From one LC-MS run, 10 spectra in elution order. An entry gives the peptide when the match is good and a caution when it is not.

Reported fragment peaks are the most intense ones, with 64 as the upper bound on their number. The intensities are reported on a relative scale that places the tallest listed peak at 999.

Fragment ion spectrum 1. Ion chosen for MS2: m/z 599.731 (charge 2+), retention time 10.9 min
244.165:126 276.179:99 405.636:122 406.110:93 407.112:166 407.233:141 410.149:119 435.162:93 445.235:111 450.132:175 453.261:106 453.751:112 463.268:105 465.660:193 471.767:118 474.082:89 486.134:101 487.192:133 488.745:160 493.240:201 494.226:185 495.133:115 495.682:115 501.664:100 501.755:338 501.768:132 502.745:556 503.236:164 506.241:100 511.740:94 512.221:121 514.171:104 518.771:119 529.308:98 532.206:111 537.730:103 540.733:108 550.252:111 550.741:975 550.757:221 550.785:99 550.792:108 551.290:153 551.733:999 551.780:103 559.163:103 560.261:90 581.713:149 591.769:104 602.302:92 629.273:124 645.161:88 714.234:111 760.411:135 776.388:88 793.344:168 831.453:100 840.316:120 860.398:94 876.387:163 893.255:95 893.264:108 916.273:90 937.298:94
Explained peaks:
precursor-H3PO4++: 550.74
y7: 793.34
y8-H3PO4: 876.39
y2: 244.17
y5: 529.31
b8-H2O: 937.30
b3: 406.11
Call: SHT(+79.97)PS(+79.97)PTSPK (outside chance); alternatively S(+79.97)HTPS(+79.97)PTSPK (outside chance); alternatively SHT(+79.97)PSPTS(+79.97)PK (outside chance); alternatively S(+79.97)HTPSPTS(+79.97)PK (outside chance)
Positional isomers that this scan does not fully resolve.
Protein match: Adenylyl cyclase-associated protein 2 (CAP2, P40123)
Measured neutral mass: 1197.447 Da

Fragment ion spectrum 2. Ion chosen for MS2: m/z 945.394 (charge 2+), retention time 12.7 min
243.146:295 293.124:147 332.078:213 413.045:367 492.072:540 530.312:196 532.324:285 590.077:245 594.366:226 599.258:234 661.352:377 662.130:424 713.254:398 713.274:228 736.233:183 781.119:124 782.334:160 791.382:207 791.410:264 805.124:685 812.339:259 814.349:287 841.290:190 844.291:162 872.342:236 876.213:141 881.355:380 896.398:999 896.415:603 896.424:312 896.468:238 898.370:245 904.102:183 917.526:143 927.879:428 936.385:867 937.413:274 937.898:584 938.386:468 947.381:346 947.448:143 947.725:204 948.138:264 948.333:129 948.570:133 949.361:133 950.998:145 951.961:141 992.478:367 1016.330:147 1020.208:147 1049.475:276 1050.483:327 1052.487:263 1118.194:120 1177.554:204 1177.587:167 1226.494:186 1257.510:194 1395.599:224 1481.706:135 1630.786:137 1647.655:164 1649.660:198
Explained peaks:
precursor-H3PO4++: 896.40
precursor-H2O++: 936.39
b6: 713.25
y16++: 881.36
y6: 661.35
y9: 992.48
y10 isotope: 1050.48
b2: 243.15
y10: 1049.48
b16++: 872.34
y11: 1177.55
y15: 1647.66
Call: KNSS(+79.97)TDQGSDEEGSLQK (uncertain); alternatively KNS(+79.97)STDQGSDEEGSLQK (outside chance); alternatively KNSST(+79.97)DQGSDEEGSLQK (outside chance)
Positional isomers that this scan does not fully resolve.
Protein match: General transcription factor 3C polypeptide 1 (GTF3C1, Q12789)
Measured neutral mass: 1888.773 Da

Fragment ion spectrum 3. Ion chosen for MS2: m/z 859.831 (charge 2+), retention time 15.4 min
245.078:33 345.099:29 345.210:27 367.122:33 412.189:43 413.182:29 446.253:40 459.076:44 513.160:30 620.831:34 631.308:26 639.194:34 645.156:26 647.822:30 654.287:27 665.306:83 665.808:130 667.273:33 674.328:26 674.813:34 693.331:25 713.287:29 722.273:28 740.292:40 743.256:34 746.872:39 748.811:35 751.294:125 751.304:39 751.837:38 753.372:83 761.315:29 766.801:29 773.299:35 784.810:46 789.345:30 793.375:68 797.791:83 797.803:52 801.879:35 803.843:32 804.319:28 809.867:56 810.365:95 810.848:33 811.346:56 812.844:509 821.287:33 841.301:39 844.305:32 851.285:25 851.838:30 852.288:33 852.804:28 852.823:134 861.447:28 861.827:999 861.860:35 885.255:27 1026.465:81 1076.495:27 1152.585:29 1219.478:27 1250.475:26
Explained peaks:
y14-H3PO4++ isotope: 665.81
y14-H3PO4++: 665.31
y8: 793.38
precursor-H3PO4++ isotope: 811.35
b3: 459.08
precursor-H3PO4++: 810.85
y11: 1076.50
y7-H2O: 674.33
Call: MC(+57.02)S(+79.97)PSPDATSGTGSQR (favoured); alternatively MC(+57.02)SPS(+79.97)PDATSGTGSQR (outside chance)
Positional isomers that this scan does not fully resolve.
Protein match: Centrosomal protein of 78 kDa (CEP78, Q5JTW2)
Measured neutral mass: 1717.647 Da

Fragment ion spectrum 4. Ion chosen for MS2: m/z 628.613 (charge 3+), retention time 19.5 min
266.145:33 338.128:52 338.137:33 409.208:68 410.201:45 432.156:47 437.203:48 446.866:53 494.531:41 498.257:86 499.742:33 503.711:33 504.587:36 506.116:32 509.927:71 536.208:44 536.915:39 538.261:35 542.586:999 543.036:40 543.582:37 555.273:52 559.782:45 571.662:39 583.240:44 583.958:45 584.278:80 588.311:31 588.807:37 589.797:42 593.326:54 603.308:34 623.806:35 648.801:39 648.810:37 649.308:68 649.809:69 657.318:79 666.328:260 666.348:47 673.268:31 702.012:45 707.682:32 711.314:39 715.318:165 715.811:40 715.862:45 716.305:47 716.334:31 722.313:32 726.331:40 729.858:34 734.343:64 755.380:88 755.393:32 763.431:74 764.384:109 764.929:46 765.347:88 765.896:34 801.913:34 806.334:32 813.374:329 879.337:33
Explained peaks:
y16+++: 542.59
y16++: 813.37
y14-H3PO4++: 666.33
y14++: 715.32
y16-H3PO4++: 764.38
b8-H3PO4: 765.35
y8: 763.43
y6: 593.33
b4-H2O: 437.20
y15-H3PO4++: 715.86
b3-H2O: 338.14
Call: EEPVSS(+79.97)GPEEAVGKSSSK (uncertain); alternatively EEPVS(+79.97)SGPEEAVGKSSSK (uncertain)
Positional isomers that this scan does not fully resolve.
Protein match: Nucleolar protein 56 (NOP56, O00567)
Measured neutral mass: 1882.817 Da

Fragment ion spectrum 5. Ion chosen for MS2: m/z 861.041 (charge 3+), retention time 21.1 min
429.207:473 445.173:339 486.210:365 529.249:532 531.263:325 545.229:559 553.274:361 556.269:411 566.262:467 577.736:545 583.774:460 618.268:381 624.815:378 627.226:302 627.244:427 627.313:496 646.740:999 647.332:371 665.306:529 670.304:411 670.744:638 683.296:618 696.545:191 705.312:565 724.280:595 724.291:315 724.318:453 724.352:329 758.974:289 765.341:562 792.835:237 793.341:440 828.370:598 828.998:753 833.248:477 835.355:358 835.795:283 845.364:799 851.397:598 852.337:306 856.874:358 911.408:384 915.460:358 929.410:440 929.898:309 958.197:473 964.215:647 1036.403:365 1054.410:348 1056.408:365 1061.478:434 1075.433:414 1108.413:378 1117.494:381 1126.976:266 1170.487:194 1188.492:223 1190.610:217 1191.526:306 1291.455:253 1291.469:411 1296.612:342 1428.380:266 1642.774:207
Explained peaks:
precursor-H3PO4+++: 828.37
y6: 724.28
b15-H2O++: 705.31
y11++: 577.74
y5-H3PO4: 529.25
b17++: 793.34
b20++: 929.41
b6: 618.27
y7: 852.34
y5: 627.23
b12: 1188.49
b12-H2O: 1170.49
Call: KSEDGTPAEDGTPAATGGSQPPS(+79.97)MGR (probable)
Protein match: Myb-binding protein 1A (MYBBP1A, Q9BQG0)
Measured neutral mass: 2580.101 Da

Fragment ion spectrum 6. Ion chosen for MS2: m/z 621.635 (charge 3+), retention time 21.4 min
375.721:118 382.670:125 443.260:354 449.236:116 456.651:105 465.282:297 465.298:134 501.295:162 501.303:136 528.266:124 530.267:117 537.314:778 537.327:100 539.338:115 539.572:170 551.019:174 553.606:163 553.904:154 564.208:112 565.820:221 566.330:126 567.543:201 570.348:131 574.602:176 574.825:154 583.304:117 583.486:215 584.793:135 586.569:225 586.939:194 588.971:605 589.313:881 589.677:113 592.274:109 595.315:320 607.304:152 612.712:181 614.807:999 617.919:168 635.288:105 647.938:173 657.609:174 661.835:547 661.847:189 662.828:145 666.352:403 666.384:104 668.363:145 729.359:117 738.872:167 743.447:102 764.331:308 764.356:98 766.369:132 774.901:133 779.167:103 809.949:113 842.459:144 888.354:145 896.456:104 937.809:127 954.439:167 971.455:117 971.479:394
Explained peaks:
y12++: 614.81
b5-H3PO4: 537.31
precursor-H3PO4+++: 588.97
b13-H3PO4++: 661.84
y7-H3PO4: 666.35
y4: 443.26
y7: 764.33
PPAAK internal: 465.28
y12-H3PO4++: 565.82
b9-NH3: 954.44
b10-H3PO4++: 501.30
y7++: 382.67
b5: 635.29
Call: S(+79.97)PRITPPAAKPGS(+79.97)PQAK (favoured); alternatively SPRIT(+79.97)PPAAKPGS(+79.97)PQAK (outside chance)
Positional isomers that this scan does not fully resolve.
Protein match: Nuclear pore complex protein Nup214 (NUP214, P35658)
Measured neutral mass: 1861.883 Da

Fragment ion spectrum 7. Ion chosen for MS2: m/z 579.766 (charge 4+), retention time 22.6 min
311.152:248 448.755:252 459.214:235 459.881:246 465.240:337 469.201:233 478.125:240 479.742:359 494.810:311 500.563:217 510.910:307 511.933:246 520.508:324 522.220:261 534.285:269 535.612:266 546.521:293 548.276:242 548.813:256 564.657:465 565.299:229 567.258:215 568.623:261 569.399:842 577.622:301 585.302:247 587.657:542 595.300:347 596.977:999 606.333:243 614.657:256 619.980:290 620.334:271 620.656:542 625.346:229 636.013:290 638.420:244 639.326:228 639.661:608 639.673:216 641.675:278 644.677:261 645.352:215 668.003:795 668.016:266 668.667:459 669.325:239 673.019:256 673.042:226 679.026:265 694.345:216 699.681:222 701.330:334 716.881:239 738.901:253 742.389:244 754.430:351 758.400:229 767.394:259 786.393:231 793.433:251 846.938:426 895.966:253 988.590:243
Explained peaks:
y17+++: 596.98
y5: 569.40
y9++: 534.29
y15+++: 535.61
y14++: 767.39
y14+++: 511.93
y6-H3PO4: 638.42
y14-H2O++: 758.40
Call: SESGS(+79.97)PSAGGHSKPPHS(+79.97)PLVLK (uncertain); alternatively S(+79.97)ESGSPSAGGHSKPPHS(+79.97)PLVLK (outside chance); alternatively SESGSPS(+79.97)AGGHSKPPHS(+79.97)PLVLK (outside chance); alternatively SES(+79.97)GSPSAGGHSKPPHS(+79.97)PLVLK (outside chance)
Positional isomers that this scan does not fully resolve.
Measured neutral mass: 2315.035 Da

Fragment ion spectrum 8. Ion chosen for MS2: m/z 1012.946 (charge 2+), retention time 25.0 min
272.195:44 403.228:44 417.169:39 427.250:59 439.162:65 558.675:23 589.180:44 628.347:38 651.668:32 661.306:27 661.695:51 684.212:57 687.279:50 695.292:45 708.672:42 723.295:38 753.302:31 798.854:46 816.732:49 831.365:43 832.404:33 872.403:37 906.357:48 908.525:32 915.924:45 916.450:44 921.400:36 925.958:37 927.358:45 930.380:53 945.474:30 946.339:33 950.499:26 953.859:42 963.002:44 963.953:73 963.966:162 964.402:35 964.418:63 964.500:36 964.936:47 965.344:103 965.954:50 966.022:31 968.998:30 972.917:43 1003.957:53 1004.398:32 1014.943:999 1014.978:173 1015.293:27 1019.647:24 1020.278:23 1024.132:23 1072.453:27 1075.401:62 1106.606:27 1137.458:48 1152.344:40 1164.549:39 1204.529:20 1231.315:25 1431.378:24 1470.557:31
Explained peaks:
precursor-H3PO4++: 963.95
y3: 439.16
y8: 1075.40
precursor-H2O++: 1003.96
b10: 1106.61
b9: 950.50
Call: SVPVNNLPERS(+79.97)PTDS(+79.97)PR (uncertain); alternatively SVPVNNLPERSPT(+79.97)DS(+79.97)PR (outside chance)
Positional isomers that this scan does not fully resolve.
Measured neutral mass: 2023.877 Da

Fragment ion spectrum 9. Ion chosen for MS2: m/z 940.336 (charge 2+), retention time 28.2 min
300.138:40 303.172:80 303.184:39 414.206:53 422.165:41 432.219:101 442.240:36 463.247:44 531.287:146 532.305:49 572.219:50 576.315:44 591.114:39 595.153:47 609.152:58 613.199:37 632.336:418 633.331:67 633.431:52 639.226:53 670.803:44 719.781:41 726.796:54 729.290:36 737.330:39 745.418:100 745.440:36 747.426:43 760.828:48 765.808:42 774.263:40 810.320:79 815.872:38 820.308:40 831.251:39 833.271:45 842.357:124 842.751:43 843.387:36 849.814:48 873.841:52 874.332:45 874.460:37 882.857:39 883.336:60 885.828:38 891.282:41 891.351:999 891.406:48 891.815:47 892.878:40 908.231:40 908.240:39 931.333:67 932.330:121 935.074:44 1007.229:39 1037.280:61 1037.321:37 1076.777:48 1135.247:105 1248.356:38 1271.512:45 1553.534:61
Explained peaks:
precursor-H3PO4++: 891.35
y5: 632.34
y4: 531.29
b8: 1135.25
y3: 432.22
y6: 745.42
precursor-H2O++: 931.33
y12: 1553.53
b8-H3PO4: 1037.28
b4: 609.15
y3-H2O: 414.21
y10: 1271.51
b7-H3PO4: 908.23
y7: 874.46
Call: YYS(+79.97)DS(+79.97)DDELTVEQR (favoured); alternatively Y(+79.97)YSDS(+79.97)DDELTVEQR (outside chance)
Positional isomers that this scan does not fully resolve.
Protein match: Biorientation of chromosomes in cell division protein 1-like 1 (BOD1L1, Q8NFC6)
Measured neutral mass: 1878.657 Da

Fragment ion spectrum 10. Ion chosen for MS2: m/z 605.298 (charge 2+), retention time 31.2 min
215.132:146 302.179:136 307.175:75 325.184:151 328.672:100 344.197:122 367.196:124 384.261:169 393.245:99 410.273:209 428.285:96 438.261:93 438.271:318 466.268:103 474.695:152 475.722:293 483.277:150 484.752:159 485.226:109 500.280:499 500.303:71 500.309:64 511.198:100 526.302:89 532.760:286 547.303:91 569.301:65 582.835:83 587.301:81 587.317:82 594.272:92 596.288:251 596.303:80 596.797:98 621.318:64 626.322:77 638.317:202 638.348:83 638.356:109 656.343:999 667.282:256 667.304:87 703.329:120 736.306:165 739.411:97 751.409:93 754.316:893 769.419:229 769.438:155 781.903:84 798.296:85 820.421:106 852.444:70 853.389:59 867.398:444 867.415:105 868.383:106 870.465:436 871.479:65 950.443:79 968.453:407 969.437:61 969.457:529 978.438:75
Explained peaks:
y6-H3PO4: 656.34
y6: 754.32
y4: 500.28
y7: 867.40
y8-H3PO4: 870.47
y8: 968.45
b5-H2O: 438.27
y8-H2O++: 475.72
y9-NH3++: 532.76
y5: 667.28
precursor-H2O++: 596.29
y7-H3PO4: 769.42
y6-H2O: 736.31
b4-H2O: 325.18
y6-H3PO4++: 328.67
y8-H2O: 950.44
y5-H3PO4: 569.30
Call: GALTLSS(+79.97)PEVR (secure)
Protein match: Exosome complex exonuclease RRP44 (DIS3, Q9Y2L1)
Measured neutral mass: 1208.581 Da

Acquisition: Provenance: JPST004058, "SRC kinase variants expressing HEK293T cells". Sampled organism(s): Homo sapiens. Conditions of this sample: strain: HEK293T; material: cell lysate; extract: TiO2 phosphopeptide enrichment; genotype: GFP only (control). The peptides come from proteins digested with trypsin.